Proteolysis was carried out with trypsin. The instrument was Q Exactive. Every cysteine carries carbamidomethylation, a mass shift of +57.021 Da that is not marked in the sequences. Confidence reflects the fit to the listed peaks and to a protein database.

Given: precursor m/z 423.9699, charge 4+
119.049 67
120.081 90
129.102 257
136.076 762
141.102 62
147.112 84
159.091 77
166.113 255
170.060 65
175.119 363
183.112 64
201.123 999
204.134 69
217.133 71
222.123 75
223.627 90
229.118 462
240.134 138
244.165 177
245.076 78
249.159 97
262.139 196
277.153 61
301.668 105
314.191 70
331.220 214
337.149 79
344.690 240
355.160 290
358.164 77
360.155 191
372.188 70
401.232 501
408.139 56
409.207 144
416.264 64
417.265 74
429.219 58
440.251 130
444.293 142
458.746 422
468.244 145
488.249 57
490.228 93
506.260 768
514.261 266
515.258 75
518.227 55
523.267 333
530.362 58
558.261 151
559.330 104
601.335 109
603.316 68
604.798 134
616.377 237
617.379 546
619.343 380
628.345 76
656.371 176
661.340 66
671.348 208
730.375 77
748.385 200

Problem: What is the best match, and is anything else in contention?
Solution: QKDIYEDILEDRR - almost certain, 99%

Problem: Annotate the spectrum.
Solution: internal DI-CO (201.123), immonium Y (136.076), y6^2 (401.232), internal DI (229.118), y7^2 (458.746), y1 (175.119), y8^2 (523.267), b3-NH3 (355.160), y8-H2O^2 (514.261), y2^2 (166.113), y5^2 (344.690), y2 (331.220), y5-NH3 (671.348), y4-NH3 (558.261), b4-NH3 (468.244), b2-NH3 (240.134), y9^2 (604.798), internal IY-CO (249.159), b2-H2O^2 (120.081), y3^2 (223.627), internal ED (245.076), internal EDI (358.164), b3 (372.188), y2-NH3 (314.191), y10^2 (661.340), internal IY (277.153), y3-NH3 (429.219), internal YED (408.139)

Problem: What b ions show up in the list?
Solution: b3.

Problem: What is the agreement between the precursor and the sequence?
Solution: Expected m/z 423.9692; deviation +1.6 ppm.

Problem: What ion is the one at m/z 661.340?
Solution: What appears at m/z 661.340 is y10^2, namely the last 10 residues (IYEDILEDRR), charge 2+.

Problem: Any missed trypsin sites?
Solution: Yes: after K2 and R12 (2 in all).